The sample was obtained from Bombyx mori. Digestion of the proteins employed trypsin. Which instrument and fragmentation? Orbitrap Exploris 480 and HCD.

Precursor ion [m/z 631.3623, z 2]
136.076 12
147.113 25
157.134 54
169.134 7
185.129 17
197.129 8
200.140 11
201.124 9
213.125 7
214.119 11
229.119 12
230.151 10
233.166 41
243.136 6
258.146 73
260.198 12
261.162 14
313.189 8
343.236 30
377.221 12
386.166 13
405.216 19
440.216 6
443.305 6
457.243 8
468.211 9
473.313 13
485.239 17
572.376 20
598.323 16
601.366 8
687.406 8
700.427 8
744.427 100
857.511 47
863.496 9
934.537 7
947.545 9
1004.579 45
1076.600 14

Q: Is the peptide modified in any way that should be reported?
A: None to report.

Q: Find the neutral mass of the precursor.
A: 1260.710 Da = 2 × (m/z − 1.00728).

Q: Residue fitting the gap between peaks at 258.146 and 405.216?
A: A difference of 147.070 is observed; it matches phenylalanine (F), residue mass 147.068.

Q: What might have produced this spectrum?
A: SGIFIGDVNVLK, probability 99%

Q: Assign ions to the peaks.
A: y1 at 147.113, int VN at 214.119, a3 at 230.151, int IF-CO at 233.166, b3 at 258.146, y2 at 260.198, int IF at 261.162, int VNV at 313.189, a4 at 377.221, int GDVN at 386.166, b4 at 405.216, y4 at 473.313, y5 at 572.376, y6 at 687.406, y7 at 744.427, y8 at 857.511, y9 at 1004.579

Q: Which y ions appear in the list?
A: y1, y2, y4, y5, y6, y7, y8 and y9.